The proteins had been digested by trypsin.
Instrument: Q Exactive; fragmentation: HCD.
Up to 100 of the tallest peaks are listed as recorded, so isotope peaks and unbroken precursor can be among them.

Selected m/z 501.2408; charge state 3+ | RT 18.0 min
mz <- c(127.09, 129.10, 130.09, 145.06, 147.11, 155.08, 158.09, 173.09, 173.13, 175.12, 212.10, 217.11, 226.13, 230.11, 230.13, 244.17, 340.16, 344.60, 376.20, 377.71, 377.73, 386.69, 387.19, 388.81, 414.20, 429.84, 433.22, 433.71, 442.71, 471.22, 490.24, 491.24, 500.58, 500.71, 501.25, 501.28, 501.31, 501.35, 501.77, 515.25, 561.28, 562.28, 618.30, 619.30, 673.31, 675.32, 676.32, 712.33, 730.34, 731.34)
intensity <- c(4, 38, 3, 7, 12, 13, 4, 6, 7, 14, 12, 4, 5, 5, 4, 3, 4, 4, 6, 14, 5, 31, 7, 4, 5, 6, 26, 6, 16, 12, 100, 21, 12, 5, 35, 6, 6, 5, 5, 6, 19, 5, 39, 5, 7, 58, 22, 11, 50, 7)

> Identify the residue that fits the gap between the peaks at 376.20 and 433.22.
Observed 57.02, residue mass 57.02, matched to glycine (G).

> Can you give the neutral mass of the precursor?
1500.701 Da. Working: subtract the proton mass 1.00728 from the m/z, then multiply by 3.

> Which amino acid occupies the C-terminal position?
It is arginine (R).

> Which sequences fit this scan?
SGAKEEAGPGGAGGGGSR - confident, 99%

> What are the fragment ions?
internal GP-CO at 127.09; b2 at 145.06; internal GP at 155.08; y1-NH3 at 158.09; y1 at 175.12; internal GPG at 212.10; y5(2+) at 217.11; internal PGGAG at 340.16; y4 at 376.20; y10(2+) at 386.69; internal KEE at 387.19; b9(2+) at 414.20; y5 at 433.22; b10-H2O(2+) at 433.71; b10(2+) at 442.71; b11(2+) at 471.22; y6 at 490.24; y6 iso1 at 491.24; y7 at 561.28; y7 iso1 at 562.28; y8 at 618.30; y8 iso1 at 619.30; b7 at 673.31; y9 at 675.32; y9 iso1 at 676.32; b8-H2O at 712.33; b8 at 730.34; b8 iso1 at 731.34

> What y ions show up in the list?
y1, y4, y5, y6, y7, y8, y9 and y10.

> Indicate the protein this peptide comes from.
Splicing factor, suppressor of white-apricot homolog (SFSWAP, Q12872), residues 15 to 32.

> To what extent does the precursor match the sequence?
Calculated m/z 501.2378 implies an error of +5.9 ppm.

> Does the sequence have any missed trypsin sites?
1, namely after K4.